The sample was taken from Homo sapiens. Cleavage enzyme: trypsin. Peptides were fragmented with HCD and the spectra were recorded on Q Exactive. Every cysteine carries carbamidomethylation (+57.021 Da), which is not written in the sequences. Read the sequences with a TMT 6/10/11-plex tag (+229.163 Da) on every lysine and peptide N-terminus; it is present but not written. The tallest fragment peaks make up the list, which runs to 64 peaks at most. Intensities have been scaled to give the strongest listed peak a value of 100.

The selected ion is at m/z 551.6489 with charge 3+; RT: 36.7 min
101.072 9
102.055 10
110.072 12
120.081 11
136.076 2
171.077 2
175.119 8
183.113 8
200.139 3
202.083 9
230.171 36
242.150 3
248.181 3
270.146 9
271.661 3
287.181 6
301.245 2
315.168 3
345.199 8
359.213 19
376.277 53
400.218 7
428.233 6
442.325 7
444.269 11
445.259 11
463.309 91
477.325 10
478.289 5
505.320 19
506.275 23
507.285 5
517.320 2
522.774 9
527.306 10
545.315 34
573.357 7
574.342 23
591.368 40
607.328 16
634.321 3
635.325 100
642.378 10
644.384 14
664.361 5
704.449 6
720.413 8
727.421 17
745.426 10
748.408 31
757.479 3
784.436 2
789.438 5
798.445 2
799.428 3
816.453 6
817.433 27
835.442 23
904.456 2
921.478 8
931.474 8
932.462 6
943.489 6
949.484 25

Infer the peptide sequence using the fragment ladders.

The precursor's neutral mass is 1651.925 Da, given m/z 551.6489 and charge 3+.

y series read C-terminus first; origin at water plus a proton (19.018):
y1 376.277: +357.259 = K(+229.16)
y2 463.309: +87.032 = S
y3 591.368: +128.059 = Q
y4 704.449: +113.081 = L/I
Difference between MH+ and the last y ion: 948.48 = an unassigned stretch

The b ladder begins at 1.007 (a proton) and is read from the N-terminus:
b1 359.213: +358.206 = E with the terminal +229.16
b3 635.325: +276.112 = a gap consistent with E + F
b4 748.408: +113.083 = L/I
b5 835.442: +87.034 = S
b6 949.484: +114.042 = N

What the steps support is E<276.112>LSNLQSK; they leave the rest open. Read L as L or I.

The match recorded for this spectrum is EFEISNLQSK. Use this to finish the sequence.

276.112 = FE (calculated 276.111)
Calculated mass 1651.919 Da; observed 1651.925 Da.

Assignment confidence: 0.99
Peak identities:
101.072	Q immonium
102.055	E immonium
120.081	F immonium
202.083	int(SN)
230.171	cleaved tag
242.150	int(LQ)
287.181	y3-H2O++
315.168	int(ISN)
359.213	b1
376.277	y1
463.309	y2
478.289	a2
573.357	y3-H2O
574.342	y3-NH3
591.368	y3
607.328	a3
635.325	b3
704.449	y4
720.413	a4
748.408	b4
817.433	b5-H2O
835.442	b5
931.474	b6-H2O
932.462	b6-NH3
949.484	b6